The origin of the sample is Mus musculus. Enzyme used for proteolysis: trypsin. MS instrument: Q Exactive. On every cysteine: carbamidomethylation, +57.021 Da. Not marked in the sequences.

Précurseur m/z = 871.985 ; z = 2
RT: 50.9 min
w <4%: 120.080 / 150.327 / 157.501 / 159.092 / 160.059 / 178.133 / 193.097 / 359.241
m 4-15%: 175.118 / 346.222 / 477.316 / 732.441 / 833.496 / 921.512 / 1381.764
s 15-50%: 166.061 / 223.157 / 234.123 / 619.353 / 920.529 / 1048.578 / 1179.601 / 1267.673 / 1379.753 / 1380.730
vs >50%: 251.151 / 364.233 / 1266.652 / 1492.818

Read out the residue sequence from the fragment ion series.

The precursor has m/z 871.985 and charge 2+, which gives a neutral mass of 1741.955 Da.

y ions: C-terminus first, starting mass water plus a proton (19.018):
y1 175.118: +156.100 = R
y3 359.241: +184.123 = tentatively A + L/I, order unknown
y5 619.353: +260.112 = tentatively L/I + M(+15.99), or P + Y, order unknown
y6 732.441: +113.088 = L/I
y7 833.496: +101.055 = T
y8 920.529: +87.033 = S
y9 1048.578: +128.049 = Q
y10 1179.601: +131.023 = M
y11 1266.652: +87.051 = S
y12 1379.753: +113.101 = L/I
y13 1492.818: +113.065 = L/I
Delta mass, final y ion to intact peptide (MH+): 250.14 = tentatively H + L/I, order unknown

Series: b; read from: N-terminus; start: a proton (1.007):
b2 251.151: +250.144 = tentatively H + L/I, order unknown
b3 364.233: +113.082 = L/I
b4 477.316: +113.083 = L/I

Combined: [250.144 Da]LLSMQSTL[260.112 Da][184.123 Da]R. These steps give only the mass of each gap. L is written for L/I.

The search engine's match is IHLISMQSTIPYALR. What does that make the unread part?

250.144: IH, 250.143 by calculation
260.112: PY, 260.116 by calculation
184.123: AL, 184.121 by calculation
Its calculated mass is 1741.955 Da, and the precursor gives 1741.955.

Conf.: very strong
Annotated peaks: 175.118: y1; 223.157: a2; 251.151: b2; 346.222: b3-H2O; 359.241: y3; 364.233: b3; 477.316: b4; 619.353: y5; 732.441: y6; 833.496: y7; 920.529: y8; 1048.578: y9; 1179.601: y10; 1266.652: y11; 1379.753: y12; 1492.818: y13